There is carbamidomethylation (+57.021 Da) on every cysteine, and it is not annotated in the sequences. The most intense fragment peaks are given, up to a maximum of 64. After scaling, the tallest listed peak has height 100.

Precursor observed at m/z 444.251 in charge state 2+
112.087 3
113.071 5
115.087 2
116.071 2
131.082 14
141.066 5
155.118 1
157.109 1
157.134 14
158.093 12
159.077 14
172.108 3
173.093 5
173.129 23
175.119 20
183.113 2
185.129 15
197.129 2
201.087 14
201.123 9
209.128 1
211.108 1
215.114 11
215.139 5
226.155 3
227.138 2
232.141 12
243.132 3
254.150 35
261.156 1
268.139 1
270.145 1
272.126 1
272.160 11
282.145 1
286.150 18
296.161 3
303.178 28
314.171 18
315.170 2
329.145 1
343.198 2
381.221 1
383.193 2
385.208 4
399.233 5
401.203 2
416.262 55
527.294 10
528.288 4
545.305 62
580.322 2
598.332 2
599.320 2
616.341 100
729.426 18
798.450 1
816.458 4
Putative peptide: ASLAEIAGR (99%)
Mods: none | Intensity explained: 93% | Cleavages seen: 8 of 8 | Measured neutral mass: 886.487 Da
Assignments:
- y1, 175.119
- y2, 232.141
- y3, 303.178
- y4, 416.262
- y5, 545.305
- y6, 616.341
- y7, 729.426
- y8, 816.458
- b2, 159.077
- b3, 272.160
- b4, 343.198
- y1-H2O, 157.109
- y1-NH3, 158.093
- y2-NH3, 215.114
- y3-NH3, 286.150
- y4-NH3, 399.233
- y5-H2O, 527.294
- y6-H2O, 598.332
- y6-NH3, 599.320
- y8-H2O, 798.450
- b2-H2O, 141.066
- b3-H2O, 254.150
- a2, 131.082
- int LA-CO, 157.134
- int AE-CO, 173.093
- int SL-CO, 173.129
- int SL-H2O, 183.113
- int LA, 185.129
- int AE, 201.087
- int SL, 201.123
- int EI-CO, 215.139
- int EI, 243.132
- int LAE-H2O, 296.161
- int LAE, 314.171
- int AEIA, 385.208
- int SLAE, 401.203
- immonium R-NH3, 112.087

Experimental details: Experimental condition: run type: standard. Method used for fragmentation: HCD. These are synthetic peptides, not a digest.